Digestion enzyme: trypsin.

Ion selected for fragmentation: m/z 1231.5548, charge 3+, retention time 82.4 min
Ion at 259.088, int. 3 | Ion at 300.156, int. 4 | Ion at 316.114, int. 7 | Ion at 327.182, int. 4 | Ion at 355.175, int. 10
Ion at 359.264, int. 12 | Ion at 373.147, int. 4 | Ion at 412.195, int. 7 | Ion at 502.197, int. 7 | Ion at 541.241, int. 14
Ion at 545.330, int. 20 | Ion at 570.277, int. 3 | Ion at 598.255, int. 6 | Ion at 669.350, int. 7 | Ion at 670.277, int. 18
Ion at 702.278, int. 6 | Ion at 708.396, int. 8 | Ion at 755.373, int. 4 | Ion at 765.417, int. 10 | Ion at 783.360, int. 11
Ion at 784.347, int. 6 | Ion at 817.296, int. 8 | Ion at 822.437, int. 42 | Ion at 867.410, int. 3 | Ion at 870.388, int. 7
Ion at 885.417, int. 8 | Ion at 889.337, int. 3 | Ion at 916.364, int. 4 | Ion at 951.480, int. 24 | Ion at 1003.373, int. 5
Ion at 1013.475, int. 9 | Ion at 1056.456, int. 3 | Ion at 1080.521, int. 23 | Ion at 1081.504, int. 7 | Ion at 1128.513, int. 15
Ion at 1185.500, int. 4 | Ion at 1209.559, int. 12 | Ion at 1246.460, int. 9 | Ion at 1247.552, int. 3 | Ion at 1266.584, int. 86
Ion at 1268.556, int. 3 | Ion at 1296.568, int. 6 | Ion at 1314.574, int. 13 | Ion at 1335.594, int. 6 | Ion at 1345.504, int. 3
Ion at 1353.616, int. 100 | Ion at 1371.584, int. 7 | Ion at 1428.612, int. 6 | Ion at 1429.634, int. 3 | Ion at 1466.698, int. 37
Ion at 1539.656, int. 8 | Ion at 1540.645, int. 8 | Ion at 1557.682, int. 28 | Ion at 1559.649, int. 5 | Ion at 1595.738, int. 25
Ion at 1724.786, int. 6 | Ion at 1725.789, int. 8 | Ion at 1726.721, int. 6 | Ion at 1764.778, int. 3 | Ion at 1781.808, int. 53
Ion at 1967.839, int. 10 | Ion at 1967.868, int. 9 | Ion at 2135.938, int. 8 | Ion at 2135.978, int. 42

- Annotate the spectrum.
  359.264 y3; 545.330 y5; 708.396 y6; 765.417 y7; 822.437 y8; 951.480 y9; 1080.521 y10; 1209.559 y11; 1266.584 y12; 1353.616 y13; 1466.698 y14; 1595.738 y15; 1724.786 y16; 1781.808 y17; 1967.868 y18; 2135.978 y20; 669.350 b8; 885.417 b10; 1013.475 b11; 1128.513 b12; 1314.574 b13; 1428.612 b15; 1557.682 b16; 1725.789 b18; 1335.594 y13-H2O; 1764.778 y17-NH3; 867.410 b10-H2O; 1296.568 b13-H2O; 1539.656 b16-H2O; 1540.645 b16-NH3; 300.156 int. GEL; 316.114 int. GEE; 355.175 int. PAW; 373.147 int. WGE; 412.195 int. PAWG; 502.197 int. WGEE; 541.241 int. PAWGE

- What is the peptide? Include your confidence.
  VLVGGGGESEQDWGGEPAWGEELSGEEEGGYGELVK
Est. probability: 99%

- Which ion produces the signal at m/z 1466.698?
  That's y14 at m/z 1466.698, in other words the last 14 residues (LSGEEEGGYGELVK), charge 1+.

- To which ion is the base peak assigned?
  m/z 1353.616 is assigned as y13, that is, the last 13 residues (SGEEEGGYGELVK), charge 1+.

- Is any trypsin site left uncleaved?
  No missed sites.